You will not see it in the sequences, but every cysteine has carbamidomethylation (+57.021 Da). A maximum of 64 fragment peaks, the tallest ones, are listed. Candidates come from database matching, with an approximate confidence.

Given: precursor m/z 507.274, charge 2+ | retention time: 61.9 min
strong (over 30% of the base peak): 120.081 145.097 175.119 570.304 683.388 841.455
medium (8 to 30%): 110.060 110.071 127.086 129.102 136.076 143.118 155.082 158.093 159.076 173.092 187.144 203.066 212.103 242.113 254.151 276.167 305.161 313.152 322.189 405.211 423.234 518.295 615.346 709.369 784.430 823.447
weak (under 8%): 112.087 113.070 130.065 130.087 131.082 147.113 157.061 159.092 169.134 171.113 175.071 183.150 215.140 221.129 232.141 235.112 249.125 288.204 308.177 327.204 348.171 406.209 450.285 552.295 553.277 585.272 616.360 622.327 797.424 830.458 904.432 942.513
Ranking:
  ATGTIFTFR - 0.99
Mods: none; Formula: C47H72N12O13; Monoisotopic mass: 1012.5342 Da; Matched intensity: 64%; Bond coverage: 8 of 8; From protein: Plasma serine protease inhibitor (SERPINA5, P05154); Measured neutral mass: 1012.533 Da; Specificity: one end was not made by the enzyme; Order not fixed by the main ion series: none
Fragment annotation: 570.304: y4, 841.455: y7, 145.097: a2, 683.388: y5, 175.119: y1, 120.081: F immonium, 173.092: b2, 423.234: y3, 784.430: y6, 823.447: y7-H2O, 155.082: b2-H2O, 187.144: int. TI-CO, 212.103: b3-H2O, 322.189: y2, 313.152: b4-H2O, 305.161: y2-NH3, 159.076: int. TG, 158.093: y1-NH3, 553.277: y4-NH3, 131.082: int. TG-CO, 406.209: y3-NH3, 249.125: int. FT, 215.140: int. TI, 942.513: y8, 221.129: int. FT-CO, 552.295: y4-H2O, 112.087: R-NH3 immonium

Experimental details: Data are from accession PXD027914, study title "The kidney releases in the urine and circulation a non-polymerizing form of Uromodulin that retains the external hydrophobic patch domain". The sample derives from Homo sapiens. Recorded for this sample: material: urine; method: Orbitrap Exploris 480, FAIMS 3 compensation voltages, 180 min gradient. Cleavage enzyme: trypsin. The data were collected using HCD fragmentation.